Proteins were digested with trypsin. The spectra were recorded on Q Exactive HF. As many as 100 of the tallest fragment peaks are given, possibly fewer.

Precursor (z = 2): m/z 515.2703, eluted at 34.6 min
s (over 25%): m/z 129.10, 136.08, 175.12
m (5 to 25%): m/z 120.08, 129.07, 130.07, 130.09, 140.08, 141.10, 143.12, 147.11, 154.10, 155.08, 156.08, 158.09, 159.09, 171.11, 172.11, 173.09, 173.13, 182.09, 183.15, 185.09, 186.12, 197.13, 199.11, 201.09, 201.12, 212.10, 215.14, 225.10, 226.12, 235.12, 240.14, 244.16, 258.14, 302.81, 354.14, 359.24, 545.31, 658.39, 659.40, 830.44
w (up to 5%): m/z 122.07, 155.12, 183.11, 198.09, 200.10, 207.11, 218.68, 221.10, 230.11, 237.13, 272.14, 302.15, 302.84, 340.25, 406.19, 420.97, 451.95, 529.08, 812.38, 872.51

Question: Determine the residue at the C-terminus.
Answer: Arginine, i.e. R.

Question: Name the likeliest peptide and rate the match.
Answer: QAGDIGEIAR
Chance of being right: 99%
Also possible: -

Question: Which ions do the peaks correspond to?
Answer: y1-NH3 = 158.09 | a2 = 172.11 | y1 = 175.12 | b2-H2O = 182.09 | b2 = 200.10 | b4-H2O = 354.14 | y3 = 359.24 | y5 = 545.31 | y6 = 658.39 | y8 = 830.44

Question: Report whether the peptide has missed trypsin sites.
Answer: None were missed.

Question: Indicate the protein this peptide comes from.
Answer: Endoplasmic reticulum transmembrane protein (IFM46972_00653, A0A8H3RLB0, Aspergillus udagawae), residues 186 to 195; number of other genes with the same peptide: 6.

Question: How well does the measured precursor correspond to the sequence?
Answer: Error +0.9 ppm vs. calculated m/z 515.2698.